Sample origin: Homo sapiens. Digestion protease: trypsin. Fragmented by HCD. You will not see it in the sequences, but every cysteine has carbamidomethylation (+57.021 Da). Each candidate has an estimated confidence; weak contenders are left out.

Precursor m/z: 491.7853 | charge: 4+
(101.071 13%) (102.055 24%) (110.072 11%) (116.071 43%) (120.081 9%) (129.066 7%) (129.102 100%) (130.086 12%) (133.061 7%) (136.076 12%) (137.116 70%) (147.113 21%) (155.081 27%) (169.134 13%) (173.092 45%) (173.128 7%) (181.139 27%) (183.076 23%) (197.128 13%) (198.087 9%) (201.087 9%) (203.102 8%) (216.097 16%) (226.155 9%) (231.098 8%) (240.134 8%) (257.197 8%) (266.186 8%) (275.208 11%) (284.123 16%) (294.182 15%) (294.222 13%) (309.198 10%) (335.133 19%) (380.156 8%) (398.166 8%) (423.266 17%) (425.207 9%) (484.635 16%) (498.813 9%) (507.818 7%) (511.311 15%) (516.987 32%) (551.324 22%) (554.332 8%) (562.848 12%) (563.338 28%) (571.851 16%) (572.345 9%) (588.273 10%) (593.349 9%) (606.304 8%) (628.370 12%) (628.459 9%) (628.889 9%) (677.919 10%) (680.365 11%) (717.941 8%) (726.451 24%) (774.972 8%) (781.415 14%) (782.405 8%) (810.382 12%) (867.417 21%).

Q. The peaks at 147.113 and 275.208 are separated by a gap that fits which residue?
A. Gap 128.095: lysine (K), residue mass 128.095.

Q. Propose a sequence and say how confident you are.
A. EATNPPVIQEEKPKKKK (very strong, 99%)

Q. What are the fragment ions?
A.
Q immonium 101.071
a1 102.055
y1-H2O 129.102
y1-NH3 130.086
y1 147.113
a2 173.092
b2-H2O 183.076
b2 201.087
y2-H2O 257.197
y2 275.208
b3-H2O 284.123
internal PPV 294.182
b4-H2O 398.166
y12+++ 484.635
y8-H2O++ 498.813
y8++ 507.818
y13+++ 516.987
y9-H2O++ 562.848
y9-NH3++ 563.338
y9++ 571.851
y11++ 677.919
y12-NH3++ 717.941
y12++ 726.451
y13++ 774.972
b14++ 781.415

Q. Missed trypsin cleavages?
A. The chain stayed uncut after K14, K15 and K16, which makes 3.

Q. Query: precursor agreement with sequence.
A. From the calculated m/z, 491.7848, an error of +0.9 ppm follows.